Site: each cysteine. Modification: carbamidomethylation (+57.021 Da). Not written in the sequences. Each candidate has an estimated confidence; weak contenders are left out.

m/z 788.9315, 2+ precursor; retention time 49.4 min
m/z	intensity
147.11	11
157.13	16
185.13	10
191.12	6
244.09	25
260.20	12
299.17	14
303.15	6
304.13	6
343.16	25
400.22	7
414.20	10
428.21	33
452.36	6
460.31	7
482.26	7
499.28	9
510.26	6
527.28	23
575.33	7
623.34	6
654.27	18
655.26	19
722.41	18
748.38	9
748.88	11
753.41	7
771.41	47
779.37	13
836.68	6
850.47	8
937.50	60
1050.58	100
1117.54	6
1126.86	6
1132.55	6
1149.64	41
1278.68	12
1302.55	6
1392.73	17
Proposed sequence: AINEVLSQFDTVIK [almost certain, 99%]
Molecular formula: C71H117N17O23
Calculated monoisotopic mass: 1575.8508 Da
Error: -1.5 ppm
Cleavages seen: 12 of 13
Neutral mass: 1575.848 Da
Peak assignments: 147.11 is y1, 157.13 is a2, 185.13 is b2, 244.09 is internal NE, 260.20 is y2, 299.17 is b3, 343.16 is internal NEV, 400.22 is a4, 428.21 is b4, 460.31 is y4, 499.28 is a5, 510.26 is b5-NH3, 527.28 is b5, 575.33 is y5, 623.34 is b6-NH3, 722.41 is y6, 753.41 is y13^2, 850.47 is y7, 937.50 is y8, 1050.58 is y9, 1117.54 is b10, 1149.64 is y10, 1278.68 is y11, 1392.73 is y12

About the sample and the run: Sample conditions: run type: standard. Dissociation method: HCD. These are synthetic peptides, not a digest.